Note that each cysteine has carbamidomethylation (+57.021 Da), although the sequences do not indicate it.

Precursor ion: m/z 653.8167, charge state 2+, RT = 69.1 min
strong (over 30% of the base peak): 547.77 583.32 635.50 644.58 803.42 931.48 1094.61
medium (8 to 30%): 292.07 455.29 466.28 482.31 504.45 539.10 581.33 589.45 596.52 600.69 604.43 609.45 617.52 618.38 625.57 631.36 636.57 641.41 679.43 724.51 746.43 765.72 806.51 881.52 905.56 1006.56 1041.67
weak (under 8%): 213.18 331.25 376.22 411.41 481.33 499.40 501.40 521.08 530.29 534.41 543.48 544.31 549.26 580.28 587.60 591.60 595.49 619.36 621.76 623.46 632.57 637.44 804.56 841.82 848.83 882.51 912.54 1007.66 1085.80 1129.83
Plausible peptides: {"VLYQGYTCFR": 0.99}
Modified residues: only the fixed ones; Mass error: +1.0 ppm; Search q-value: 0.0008; Protein: Monooxygenase family protein (NWMN_2206, A0A0H3KID8); Measured neutral mass: 1305.619 Da; Stretches of unproven order: C8-R10
Matched peaks:
mz,ion
213.18,b2
376.22,b3
466.28,y7++
482.31,y3
504.45,b4
543.48,b5-H2O
547.77,y8++
583.32,y4
604.43,y9++
644.58,p-H2O++
724.51,b6
746.43,y5
803.42,y6
804.56,y6 isotope
931.48,y7
1094.61,y8

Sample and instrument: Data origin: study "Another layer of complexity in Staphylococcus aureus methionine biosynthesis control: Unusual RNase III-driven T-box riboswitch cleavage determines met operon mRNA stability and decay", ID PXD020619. Species sampled: Staphylococcus aureus subsp. aureus str. Newman. Peptides were generated by digestion with trypsin. Acquired with CID fragmentation. Fragments were measured at unit resolution, so match them within 0.5 m/z.